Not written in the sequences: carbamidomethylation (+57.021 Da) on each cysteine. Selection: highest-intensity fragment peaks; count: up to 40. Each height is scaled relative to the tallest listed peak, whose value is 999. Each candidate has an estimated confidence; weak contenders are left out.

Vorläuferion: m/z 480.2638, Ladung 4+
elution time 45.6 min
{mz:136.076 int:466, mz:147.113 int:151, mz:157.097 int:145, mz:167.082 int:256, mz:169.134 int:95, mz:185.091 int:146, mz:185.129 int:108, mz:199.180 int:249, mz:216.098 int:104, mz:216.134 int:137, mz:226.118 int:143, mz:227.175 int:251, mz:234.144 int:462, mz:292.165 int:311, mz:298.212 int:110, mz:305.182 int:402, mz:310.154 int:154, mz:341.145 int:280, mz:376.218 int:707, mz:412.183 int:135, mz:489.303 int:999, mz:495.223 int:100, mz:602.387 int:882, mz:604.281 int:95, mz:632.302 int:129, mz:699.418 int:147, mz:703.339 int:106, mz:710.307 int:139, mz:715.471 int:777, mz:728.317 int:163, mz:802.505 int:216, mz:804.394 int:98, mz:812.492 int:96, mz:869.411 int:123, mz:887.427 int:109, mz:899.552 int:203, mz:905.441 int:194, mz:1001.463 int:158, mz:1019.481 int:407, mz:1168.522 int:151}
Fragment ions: y1 = 147.113; y2 = 234.144; y3 = 305.182; y4 = 376.218; y5 = 489.303; y6 = 602.387; y7 = 715.471; y8 = 802.505; y9 = 899.552; b2 = 292.165; b5 = 632.302; b6 = 703.339; b7 = 804.394; b8 = 905.441; b9 = 1019.481; y2-H2O = 216.134; b8-H2O = 887.427; b9-H2O = 1001.463; internal PS-CO = 157.097; internal PS-H2O = 167.082; internal PS = 185.091; internal LA = 185.129; internal LI-CO = 199.180; internal TN = 216.098; internal PQ = 226.118; internal LI = 227.175; internal ILA = 298.212; internal PQD = 341.145; internal PQDA = 412.183; Imm-Y = 136.076
Assignment: YKPQDATTNPSLILAASK
Probability correct: 0.99
Modifications: none
Elemental formula: C85H140N22O28
Matched intensity: 88%
Backbone bonds with an ion: 14 of 17
Taxon: Sordaria macrospora
Stretches of unproven order: Y1-K2, P3-D5

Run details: The sample was taken from Sordaria macrospora. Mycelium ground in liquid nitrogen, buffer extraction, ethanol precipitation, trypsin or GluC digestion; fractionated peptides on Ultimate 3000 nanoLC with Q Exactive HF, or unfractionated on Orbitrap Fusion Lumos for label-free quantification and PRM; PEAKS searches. Recorded for this sample: strain: R19027 (wild type); genotype: wild type; genome: PRJNA391581; material: mycelium; time: 7 days; medium: BMM liquid medium; method: trypsin digestion, pH 8. Digestion protease: trypsin.